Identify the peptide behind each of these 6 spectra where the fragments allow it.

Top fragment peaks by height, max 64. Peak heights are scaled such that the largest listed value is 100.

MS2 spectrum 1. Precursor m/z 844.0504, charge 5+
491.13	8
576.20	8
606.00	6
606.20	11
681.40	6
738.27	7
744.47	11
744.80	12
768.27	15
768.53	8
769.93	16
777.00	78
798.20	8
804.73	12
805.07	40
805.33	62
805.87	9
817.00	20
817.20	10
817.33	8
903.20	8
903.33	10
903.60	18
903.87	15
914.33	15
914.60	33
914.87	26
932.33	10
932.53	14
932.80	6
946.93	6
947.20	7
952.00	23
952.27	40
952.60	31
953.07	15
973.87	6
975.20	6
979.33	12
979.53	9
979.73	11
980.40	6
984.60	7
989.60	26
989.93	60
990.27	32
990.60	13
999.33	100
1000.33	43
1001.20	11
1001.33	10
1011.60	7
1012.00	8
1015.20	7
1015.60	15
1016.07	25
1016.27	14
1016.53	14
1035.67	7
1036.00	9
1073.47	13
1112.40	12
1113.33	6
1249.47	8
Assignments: y8 = 999.33, y9 = 1112.40, y10 = 1249.47, b2 = 491.13, b3 = 606.20, b13(3+) = 817.33, b15(3+) = 914.60, b16(3+) = 952.27, b17(3+) = 989.93, b19(3+) = 1073.47, y8 isotope = 1000.33, y9 isotope = 1113.33
Match: [+304.2071]-ADN[+0.9840]K[+304.2071]FNK[+304.2071]EQQNAFYEILHLPNLNEEQR
Est. probability: 0.15
Other possibilities: [+304.2071]-ADNK[+304.2071]FN[+0.9840]K[+304.2071]EQQNAFYEILHLPNLNEEQR (0.05); [+304.2071]-ADNK[+304.2071]FNK[+304.2071]EQQN[+0.9840]AFYEILHLPNLNEEQR (0.05)

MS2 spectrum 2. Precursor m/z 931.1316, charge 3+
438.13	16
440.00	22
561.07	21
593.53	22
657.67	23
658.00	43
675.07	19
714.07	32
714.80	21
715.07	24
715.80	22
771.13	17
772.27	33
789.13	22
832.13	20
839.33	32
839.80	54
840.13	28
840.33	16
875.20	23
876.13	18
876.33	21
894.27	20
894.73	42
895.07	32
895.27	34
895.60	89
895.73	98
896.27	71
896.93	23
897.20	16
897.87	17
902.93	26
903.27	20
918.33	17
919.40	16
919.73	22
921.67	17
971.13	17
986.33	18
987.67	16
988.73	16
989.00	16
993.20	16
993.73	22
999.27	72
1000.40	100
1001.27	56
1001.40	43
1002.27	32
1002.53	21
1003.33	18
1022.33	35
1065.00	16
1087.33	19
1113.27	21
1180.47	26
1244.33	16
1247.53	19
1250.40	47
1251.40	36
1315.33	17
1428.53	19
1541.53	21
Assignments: y4 = 561.07, y5 = 675.07, y7 = 903.27, y8 = 1000.40, y9 = 1113.27, y10 = 1250.40, b8 = 1315.33, b9 = 1428.53, b10 = 1541.53, b11(2+) = 839.80, b12(2+) = 896.27, b17(2+) = 1180.47, b10(2+) or y6-NH3 = 771.13, y8 isotope = 1001.27, y10 isotope = 1251.40
Match: [+304.2071]-EQQN[+0.9840]AFYEILHLPN[+0.9840]LNEEQR
Est. probability: 0.35
Other possibilities: [+304.2071]-EQQN[+0.9840]AFYEILHLPNLN[+0.9840]EEQR (0.20); [+304.2071]-EQ[+0.9840]QNAFYEILHLPN[+0.9840]LNEEQR (0.10); [+304.2071]-EQQ[+0.9840]NAFYEILHLPN[+0.9840]LNEEQR (0.10)

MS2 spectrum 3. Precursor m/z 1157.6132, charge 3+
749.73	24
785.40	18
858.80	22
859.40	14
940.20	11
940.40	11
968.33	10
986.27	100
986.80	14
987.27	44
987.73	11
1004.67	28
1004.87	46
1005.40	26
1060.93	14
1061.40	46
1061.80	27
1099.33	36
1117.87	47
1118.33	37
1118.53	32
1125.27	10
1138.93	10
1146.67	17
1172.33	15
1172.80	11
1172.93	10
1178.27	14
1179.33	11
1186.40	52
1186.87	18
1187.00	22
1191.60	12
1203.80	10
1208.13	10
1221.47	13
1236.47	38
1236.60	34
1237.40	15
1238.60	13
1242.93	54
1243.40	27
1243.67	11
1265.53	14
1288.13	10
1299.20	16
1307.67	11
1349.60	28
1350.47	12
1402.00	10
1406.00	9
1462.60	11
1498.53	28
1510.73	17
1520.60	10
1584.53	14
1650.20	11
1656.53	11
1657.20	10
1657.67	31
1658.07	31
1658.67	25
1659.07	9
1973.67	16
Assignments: y8 = 986.27, y9 = 1099.33, y10 = 1236.47, y11 = 1349.60, y12 = 1462.60, y16(2+) = 986.80, y19(2+) = 1172.33, b7 = 1498.53, b7(2+) = 749.73, b9(2+) = 858.80, b10(2+) = 940.40, b11(2+) = 1004.87, b12(2+) = 1061.40, b13(2+) = 1117.87, b14(2+) = 1186.40, b15(2+) = 1242.93, b20(2+) = 1520.60, b21(2+) = 1584.53, y8-H2O = 968.33, y11 isotope = 1350.47
Match: [+304.2071]-FNK[+304.2071]EQQN[+0.9840]AFYEILHLPNLTEEQR
Est. probability: 0.60
Other possibilities: [+304.2071]-FNK[+304.2071]EQQ[+0.9840]NAFYEILHLPNLTEEQR (0.15); [+304.2071]-FN[+0.9840]K[+304.2071]EQQNAFYEILHLPNLTEEQR (0.10); [+304.2071]-FNK[+304.2071]EQ[+0.9840]QNAFYEILHLPNLTEEQR (0.10)
Protein match: Immunoglobulin G-binding protein A (spa, P38507) | Residues: 274-296

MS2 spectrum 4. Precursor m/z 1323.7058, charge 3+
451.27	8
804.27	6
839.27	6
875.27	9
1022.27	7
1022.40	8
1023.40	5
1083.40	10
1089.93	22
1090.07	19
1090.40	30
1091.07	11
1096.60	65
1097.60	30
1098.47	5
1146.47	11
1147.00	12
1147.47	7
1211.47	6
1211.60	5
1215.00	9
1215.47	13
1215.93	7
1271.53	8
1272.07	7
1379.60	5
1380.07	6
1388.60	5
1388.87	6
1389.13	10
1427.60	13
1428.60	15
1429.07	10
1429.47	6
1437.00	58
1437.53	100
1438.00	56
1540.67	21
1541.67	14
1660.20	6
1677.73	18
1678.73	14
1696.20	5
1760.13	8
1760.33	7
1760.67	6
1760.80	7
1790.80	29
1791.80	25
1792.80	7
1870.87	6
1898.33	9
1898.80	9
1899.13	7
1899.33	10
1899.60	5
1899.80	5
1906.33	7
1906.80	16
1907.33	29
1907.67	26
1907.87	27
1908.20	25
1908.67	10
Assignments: y1 = 451.27, y7 = 1096.60, y8 = 1211.47, y16(2+) = 1090.40, y17(2+) = 1147.00, y18(2+) = 1215.47, y19(2+) = 1271.53, b4 = 804.27, b5 = 875.27, b6 = 1022.40, b9 = 1427.60, b10 = 1540.67, b11 = 1677.73, b11(2+) = 839.27, b12 = 1790.80, b20(2+) = 1380.07, b21(2+) = 1437.53, b25(2+) = 1660.20, b13-NH3 = 1870.87, b21-NH3(2+) or b21-H2O(2+) = 1428.60, b6 isotope = 1023.40, y7 isotope = 1097.60, b10 isotope = 1541.67, b11 isotope = 1678.73, b12 isotope = 1791.80
Match: [+304.2071]-EQQNAFYEILHLPNLTEEQRN[+0.9840]GFIQSLK[+304.2071]
Est. probability: 0.85
PTMs: a TMTpro tag on the N-terminus, deamidation on N21 and a TMTpro tag on K28 | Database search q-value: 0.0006 | Protein match: Immunoglobulin G-binding protein A (spa, P38507) | Residues: 277-304 | Order not fixed by the main ion series: E1-N4, Y7-I9, P13-R20, G22-Q25, S26-L27

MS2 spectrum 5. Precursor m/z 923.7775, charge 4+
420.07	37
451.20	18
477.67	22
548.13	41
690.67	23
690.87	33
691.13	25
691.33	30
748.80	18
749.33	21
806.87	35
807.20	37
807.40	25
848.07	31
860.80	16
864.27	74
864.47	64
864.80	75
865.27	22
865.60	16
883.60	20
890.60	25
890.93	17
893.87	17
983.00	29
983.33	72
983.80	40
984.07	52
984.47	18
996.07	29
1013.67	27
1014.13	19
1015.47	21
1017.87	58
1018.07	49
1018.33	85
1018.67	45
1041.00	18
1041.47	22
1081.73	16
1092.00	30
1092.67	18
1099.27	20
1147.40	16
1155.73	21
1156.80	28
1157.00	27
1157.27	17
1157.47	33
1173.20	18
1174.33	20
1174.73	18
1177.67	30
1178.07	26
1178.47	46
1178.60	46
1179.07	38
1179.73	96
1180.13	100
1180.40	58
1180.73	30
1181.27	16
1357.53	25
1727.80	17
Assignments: y1 = 451.20, y2 = 883.60, y7(2+) = 690.87, y11(2+) = 890.93, y13(2+) = 983.33, y14(2+) = 1041.00, y22(3+) = 1092.00, b1 = 420.07, b8(2+) = 749.33, b9(2+) = 807.20, b10 = 1727.80, b10(2+) = 864.80, b16(2+) = 1156.80
Match: [+304.2071]-N[+0.9840]GFIQSLK[+304.2071]DDPSQSANLLAEAK[+304.2071]K[+304.2071]
Est. probability: 0.55
Other possibilities: [+304.2071]-NGFIQ[+0.9840]SLK[+304.2071]DDPSQSANLLAEAK[+304.2071]K[+304.2071] (0.15); [+304.2071]-NGFIQSLK[+304.2071]DDPSQSAN[+0.9840]LLAEAK[+304.2071]K[+304.2071] (0.05)

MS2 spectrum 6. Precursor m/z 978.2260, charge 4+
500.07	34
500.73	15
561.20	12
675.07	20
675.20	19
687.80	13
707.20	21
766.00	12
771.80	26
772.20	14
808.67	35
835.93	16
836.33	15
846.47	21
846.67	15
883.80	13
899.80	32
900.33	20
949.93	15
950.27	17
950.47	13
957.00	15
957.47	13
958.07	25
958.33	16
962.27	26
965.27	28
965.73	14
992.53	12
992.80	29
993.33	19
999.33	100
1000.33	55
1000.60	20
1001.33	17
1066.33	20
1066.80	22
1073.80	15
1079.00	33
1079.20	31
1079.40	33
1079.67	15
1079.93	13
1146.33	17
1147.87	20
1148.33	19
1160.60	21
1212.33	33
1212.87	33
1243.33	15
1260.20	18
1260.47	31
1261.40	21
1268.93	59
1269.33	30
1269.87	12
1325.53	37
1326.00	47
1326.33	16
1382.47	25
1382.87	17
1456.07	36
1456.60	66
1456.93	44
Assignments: y4 = 561.20, y5 = 675.20, y9 = 1146.33, y11(2+) = 687.80, y13(2+) = 808.67, b8(2+) = 772.20, b9(2+) = 835.93, b11(2+) = 957.00, b12(2+) = 992.80, b13(2+) = 1066.33, b14(2+) = 1147.87, b15(2+) = 1212.33, b16(2+) = 1268.93, b17(2+) = 1325.53, b18(2+) = 1382.87, b19(2+) = 1456.60, y8 or y16(2+) = 999.33
Match: [+304.2071]-ADN[+0.9840]NFNK[+304.2071]EQQNAFYEILN[+0.9840]M[+15.9949]PNLNEEQR
Est. probability: 0.10
Other possibilities: [+304.2071]-ADNN[+0.9840]FNK[+304.2071]EQQNAFYEILN[+0.9840]M[+15.9949]PNLNEEQR (0.10); [+304.2071]-ADNNFN[+0.9840]K[+304.2071]EQQNAFYEILN[+0.9840]M[+15.9949]PNLNEEQR (0.10); [+304.2071]-ADN[+0.9840]NFNK[+304.2071]EQQN[+0.9840]AFYEILNM[+15.9949]PNLNEEQR (0.05)

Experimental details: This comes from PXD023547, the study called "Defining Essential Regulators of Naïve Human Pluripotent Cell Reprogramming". The material is from Homo sapiens. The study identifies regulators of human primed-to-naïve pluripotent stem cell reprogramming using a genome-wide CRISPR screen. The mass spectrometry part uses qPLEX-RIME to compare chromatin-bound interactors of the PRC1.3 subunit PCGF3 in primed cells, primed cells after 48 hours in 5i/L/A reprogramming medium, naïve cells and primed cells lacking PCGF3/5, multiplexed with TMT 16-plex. The sample: material: pluripotent stem cell chromatin; extract: anti-PCGF3+5 chromatin immunoprecipitation (RIME). The digestion used trypsin. For these measurements the instrument was Orbitrap Fusion Lumos and fragmentation was done by CID. Expect fragment mass errors of up to 0.5 m/z.